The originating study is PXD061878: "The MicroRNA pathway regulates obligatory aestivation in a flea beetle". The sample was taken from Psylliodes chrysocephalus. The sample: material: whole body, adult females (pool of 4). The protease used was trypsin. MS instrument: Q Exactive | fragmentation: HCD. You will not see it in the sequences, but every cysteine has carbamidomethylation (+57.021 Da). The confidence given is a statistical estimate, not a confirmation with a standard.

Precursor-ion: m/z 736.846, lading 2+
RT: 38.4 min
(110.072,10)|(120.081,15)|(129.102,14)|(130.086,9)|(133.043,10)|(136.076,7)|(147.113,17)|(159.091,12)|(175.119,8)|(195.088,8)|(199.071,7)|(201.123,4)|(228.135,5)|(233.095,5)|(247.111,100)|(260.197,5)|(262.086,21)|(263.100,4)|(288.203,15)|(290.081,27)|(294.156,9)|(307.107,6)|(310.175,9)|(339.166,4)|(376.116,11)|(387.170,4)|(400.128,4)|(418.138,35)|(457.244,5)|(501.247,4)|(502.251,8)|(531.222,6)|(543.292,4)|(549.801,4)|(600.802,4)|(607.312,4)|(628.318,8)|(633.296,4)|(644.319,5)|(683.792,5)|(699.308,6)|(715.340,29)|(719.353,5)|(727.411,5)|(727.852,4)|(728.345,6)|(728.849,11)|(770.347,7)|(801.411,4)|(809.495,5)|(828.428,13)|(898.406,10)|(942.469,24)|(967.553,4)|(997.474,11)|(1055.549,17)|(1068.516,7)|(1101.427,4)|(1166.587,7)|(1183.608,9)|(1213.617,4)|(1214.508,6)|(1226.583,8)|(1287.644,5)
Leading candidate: CEQLNISGNFYK
Confidence in the match: near certain
Modifications: only the fixed ones; Bonds covered: 8 of 11; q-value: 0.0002
Explained peaks: 418.138 (b3), 715.340 (y6), 290.081 (b2), 942.469 (y8), 262.086 (a2), 147.113 (y1), 1055.549 (y9), 120.081 (immonium F), 129.102 (y1-H2O), 828.428 (y7), 133.043 (a1), 130.086 (y1-NH3), 1183.608 (y10), 310.175 (y2), 1166.587 (y10-NH3), 136.076 (immonium Y), 531.222 (b4), 228.135 (int. LN), 457.244 (y3), 400.128 (b3-H2O), 201.123 (int. IS)
Probably mixed in: MEDMSAHADLLLK (2+, m/z 737.36): 260.197 (y2), 376.116 (b3), 967.553 (y9), 1101.427 (b10), 1213.617 (y11)